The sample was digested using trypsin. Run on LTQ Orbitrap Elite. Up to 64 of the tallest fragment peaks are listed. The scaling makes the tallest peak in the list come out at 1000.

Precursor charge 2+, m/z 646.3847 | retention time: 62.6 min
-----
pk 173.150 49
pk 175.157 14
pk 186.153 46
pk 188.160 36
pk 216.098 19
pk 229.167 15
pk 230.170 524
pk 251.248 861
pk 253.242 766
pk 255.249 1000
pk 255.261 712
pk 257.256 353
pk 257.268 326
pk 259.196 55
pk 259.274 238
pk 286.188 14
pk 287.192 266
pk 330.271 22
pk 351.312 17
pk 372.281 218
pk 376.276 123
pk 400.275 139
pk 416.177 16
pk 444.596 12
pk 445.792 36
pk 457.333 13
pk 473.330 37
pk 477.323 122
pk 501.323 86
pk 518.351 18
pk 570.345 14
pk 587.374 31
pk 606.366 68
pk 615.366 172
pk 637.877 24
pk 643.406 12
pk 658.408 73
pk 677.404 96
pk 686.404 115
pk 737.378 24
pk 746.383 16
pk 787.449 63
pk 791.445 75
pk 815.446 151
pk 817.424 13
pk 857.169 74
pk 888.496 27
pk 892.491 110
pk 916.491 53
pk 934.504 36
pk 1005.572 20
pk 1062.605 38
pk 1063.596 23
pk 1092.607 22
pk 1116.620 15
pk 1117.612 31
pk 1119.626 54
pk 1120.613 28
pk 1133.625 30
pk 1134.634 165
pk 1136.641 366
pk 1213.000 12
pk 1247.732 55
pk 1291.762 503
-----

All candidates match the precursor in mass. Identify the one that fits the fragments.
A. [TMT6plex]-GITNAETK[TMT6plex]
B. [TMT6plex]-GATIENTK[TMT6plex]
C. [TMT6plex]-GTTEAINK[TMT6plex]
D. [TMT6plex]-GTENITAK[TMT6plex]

Answer: A

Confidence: confident
Labelled peaks:
m/z 230.170: intact tag
m/z 259.196: a1
m/z 287.192: b1
m/z 372.281: a2
m/z 376.276: y1
m/z 400.275: b2
m/z 416.177: TNAE internal
m/z 473.330: a3
m/z 477.323: y2
m/z 501.323: b3
m/z 587.374: a4
m/z 606.366: y3
m/z 615.366: b4
m/z 637.877: p-NH3 2+
m/z 658.408: a5
m/z 677.404: y4
m/z 686.404: b5
m/z 787.449: a6
m/z 791.445: y5
m/z 815.446: b6
m/z 888.496: a7
m/z 892.491: y6
m/z 916.491: b7
m/z 1005.572: y7
m/z 1291.762: p